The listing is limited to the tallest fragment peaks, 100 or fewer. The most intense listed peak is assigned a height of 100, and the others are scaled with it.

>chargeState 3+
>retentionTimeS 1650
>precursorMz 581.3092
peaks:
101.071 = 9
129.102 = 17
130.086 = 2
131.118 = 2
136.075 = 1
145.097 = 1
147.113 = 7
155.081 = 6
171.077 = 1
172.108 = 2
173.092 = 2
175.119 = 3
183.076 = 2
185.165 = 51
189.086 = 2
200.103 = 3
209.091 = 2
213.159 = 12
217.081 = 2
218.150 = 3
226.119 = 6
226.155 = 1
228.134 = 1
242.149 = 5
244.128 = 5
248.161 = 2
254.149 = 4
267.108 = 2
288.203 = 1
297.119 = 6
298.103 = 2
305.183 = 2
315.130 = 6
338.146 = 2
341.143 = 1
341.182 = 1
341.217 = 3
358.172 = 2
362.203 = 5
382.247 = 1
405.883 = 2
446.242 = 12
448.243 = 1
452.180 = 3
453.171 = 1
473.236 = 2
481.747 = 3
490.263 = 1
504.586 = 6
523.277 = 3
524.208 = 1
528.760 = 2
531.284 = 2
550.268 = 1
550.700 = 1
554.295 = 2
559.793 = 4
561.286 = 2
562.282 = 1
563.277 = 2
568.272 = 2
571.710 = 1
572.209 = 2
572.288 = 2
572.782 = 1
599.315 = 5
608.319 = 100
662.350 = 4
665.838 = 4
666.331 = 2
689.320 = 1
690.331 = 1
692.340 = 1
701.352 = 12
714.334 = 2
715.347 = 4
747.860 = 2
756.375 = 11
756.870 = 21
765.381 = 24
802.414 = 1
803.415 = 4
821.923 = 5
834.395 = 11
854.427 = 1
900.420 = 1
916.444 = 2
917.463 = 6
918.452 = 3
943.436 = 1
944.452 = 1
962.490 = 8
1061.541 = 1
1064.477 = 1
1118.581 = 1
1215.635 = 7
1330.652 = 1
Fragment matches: 147.113 y1 +K, 248.161 y2 +T, 305.183 y3 +G, 362.203 y4 +G, 490.263 y5 +Q, 662.350 y7 +TA, 834.395 y9 +GD, 962.490 y10 +K, 481.747 y10^2, 531.284 y11^2 +V, 1118.581 y12 +G, 559.793 y12^2, 1215.635 y13 +P, 608.319 y13^2, 1330.652 y14 +D, 665.838 y14^2, 701.352 y15^2 +A, 765.381 y16^2 +Q, 821.923 y17^2 +I, 213.159 b2 +VI, 341.217 b3 +Q, 129.102 y1-H2O, 130.086 y1-NH3, 173.092 y4-NH3^2, 473.236 y5-NH3, 599.315 y13-H2O^2, 692.340 y15-H2O^2, 756.375 y16-H2O^2, 756.870 y16-NH3^2, 185.165 a2, 155.081 int PG, 172.108 int QA-CO, 189.086 int DT-CO, 200.103 int QA, 217.081 int DT, 242.149 int IQ, 254.149 int PGV, 315.130 int QAD, 341.143 int ADPG, 358.172 int TAQG, 382.247 int PGVK, 554.295 int PGVKGD, 101.071 Q immonium
Likeliest peptide: VIQADPGVKGDTAQGGTK, secure, 99%
Modified residues: none
Elemental formula: C73H124N22O27
Theoretical neutral mass: 1740.9006 Da
Mass error: +2.9 ppm
Backbone bonds with an ion: 15 of 17
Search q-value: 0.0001
Protein match: Elongation factor P (AXG93_3158s1010, A0A176VM00)
Organism: Marchantia polymorpha
Measured neutral mass: 1740.906 Da
Order not fixed by the main ion series: G10-D11, T12-A13

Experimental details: Sample from Marchantia polymorpha. The sample: run type: fraction series; material: thallus with rhizoids; pooled conditions: Tak-1, Tak-2, Mpfer-1, Mpmri-1; extract: strong cation exchange fractionation; fraction: SCX fraction 5. Peptides were generated by digestion with trypsin. Acquisition: HCD on Q Exactive Plus.